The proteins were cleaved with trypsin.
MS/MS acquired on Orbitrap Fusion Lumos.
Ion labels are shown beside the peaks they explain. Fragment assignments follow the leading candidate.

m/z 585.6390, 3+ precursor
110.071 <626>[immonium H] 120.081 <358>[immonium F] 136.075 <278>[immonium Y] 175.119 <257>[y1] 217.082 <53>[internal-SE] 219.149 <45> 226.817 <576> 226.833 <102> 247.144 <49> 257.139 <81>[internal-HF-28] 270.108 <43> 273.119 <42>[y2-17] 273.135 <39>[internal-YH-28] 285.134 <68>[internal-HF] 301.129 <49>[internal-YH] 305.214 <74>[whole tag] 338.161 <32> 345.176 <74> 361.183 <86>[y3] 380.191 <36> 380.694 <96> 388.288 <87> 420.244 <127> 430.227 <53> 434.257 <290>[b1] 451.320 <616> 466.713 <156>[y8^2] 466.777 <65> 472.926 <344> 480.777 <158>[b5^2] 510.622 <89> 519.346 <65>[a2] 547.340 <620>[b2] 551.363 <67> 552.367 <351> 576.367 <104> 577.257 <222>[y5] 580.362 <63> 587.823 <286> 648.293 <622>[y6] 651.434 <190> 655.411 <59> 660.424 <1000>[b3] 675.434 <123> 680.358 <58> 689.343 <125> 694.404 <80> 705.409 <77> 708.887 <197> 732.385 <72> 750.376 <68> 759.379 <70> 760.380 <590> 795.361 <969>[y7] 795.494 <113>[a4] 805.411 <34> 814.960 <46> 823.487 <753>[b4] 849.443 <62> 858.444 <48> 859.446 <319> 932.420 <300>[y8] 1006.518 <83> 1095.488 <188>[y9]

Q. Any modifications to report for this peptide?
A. Yes, the peptide bears a TMTpro tag on the N-terminus.

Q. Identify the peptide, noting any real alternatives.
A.
1. (tmtpro)-ELLYHFASEADR	near certain
Likely also present: (tmtpro)-DPDGAVFVVTK(tmtpro), charge 3, m/z 586.01; its peaks: 451.320 y1 | 552.367 y2 | 651.434 y3 | 689.343 b4 | 760.380 b5 | 859.446 b6 | 1006.518 b7